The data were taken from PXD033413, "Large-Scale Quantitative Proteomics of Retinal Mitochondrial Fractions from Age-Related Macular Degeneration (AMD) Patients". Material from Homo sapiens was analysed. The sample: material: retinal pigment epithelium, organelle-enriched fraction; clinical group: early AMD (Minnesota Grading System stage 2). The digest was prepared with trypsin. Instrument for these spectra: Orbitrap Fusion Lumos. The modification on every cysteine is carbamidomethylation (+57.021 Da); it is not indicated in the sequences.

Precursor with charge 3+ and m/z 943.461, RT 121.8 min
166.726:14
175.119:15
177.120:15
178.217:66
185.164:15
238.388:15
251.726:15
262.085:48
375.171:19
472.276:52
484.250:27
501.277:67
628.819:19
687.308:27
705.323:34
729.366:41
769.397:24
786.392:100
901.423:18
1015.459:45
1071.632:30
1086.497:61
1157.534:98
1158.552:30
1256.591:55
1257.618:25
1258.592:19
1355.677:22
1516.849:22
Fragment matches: y7 at 786.392, y11 at 1157.534, y4 at 501.277, y10 at 1086.497, y12 at 1256.591, b2 at 262.085, y9 at 1015.459, y6 at 729.366, b7 at 705.323, y4-NH3 at 484.250, b7-H2O at 687.308, y13 at 1355.677, b3 at 375.171, y8 at 901.423, y1 at 175.119
Proposed sequence: NM(+15.99)ITGTAPLDGCILVVAANDGPMPQTR
Assignment confidence: high
Close rivals: none
Matched intensity: 65%; Backbone bonds with an ion: 13 of 26; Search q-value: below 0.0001; From protein: Elongation factor Tu, mitochondrial (TUFM, P49411); Protein positions: 139-165; Protein's organism: Homo sapiens; Precursor neutral mass: 2827.361 Da; Residues whose order the peaks leave open: N1-M2, T4-A7, P8-L14, P22-M23, P24-T26